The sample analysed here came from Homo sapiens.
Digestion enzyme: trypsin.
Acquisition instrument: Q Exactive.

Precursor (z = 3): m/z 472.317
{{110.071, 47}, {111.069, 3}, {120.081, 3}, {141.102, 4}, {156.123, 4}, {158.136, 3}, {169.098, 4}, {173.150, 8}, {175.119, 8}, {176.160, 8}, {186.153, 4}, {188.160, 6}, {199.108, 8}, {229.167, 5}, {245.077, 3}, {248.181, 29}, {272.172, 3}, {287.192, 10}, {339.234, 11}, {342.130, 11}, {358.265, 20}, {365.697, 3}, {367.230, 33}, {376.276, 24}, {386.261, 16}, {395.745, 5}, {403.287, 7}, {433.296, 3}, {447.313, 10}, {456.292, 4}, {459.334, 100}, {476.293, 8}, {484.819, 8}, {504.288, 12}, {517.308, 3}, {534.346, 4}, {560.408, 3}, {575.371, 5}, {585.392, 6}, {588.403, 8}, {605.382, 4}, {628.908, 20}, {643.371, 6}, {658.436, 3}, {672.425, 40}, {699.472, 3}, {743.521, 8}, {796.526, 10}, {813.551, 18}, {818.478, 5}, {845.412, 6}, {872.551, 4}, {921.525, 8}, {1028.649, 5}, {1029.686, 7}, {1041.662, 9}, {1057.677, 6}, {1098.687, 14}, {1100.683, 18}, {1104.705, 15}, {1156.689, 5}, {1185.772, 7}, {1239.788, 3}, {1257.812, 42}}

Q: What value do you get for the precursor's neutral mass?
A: A neutral mass of 1413.929 Da follows from (m/z − 1.00728) × 3.

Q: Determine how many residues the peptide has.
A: 7 residues long.

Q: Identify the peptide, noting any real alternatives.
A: (tmt)-GVK(tmt)PQAK(tmt) [0.99]

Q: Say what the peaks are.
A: 376.276 is y1, 447.313 is y2, 575.371 is y3, 672.425 is y4, 1029.686 is y5, 287.192 is b1, 386.261 is b2, 743.521 is b3, 484.819 is b5(2+), 358.265 is a2

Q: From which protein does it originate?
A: Nucleolar and coiled-body phosphoprotein 1 (NOLC1, Q14978), residues 149 to 155.

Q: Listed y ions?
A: y1, y2, y3, y4 and y5.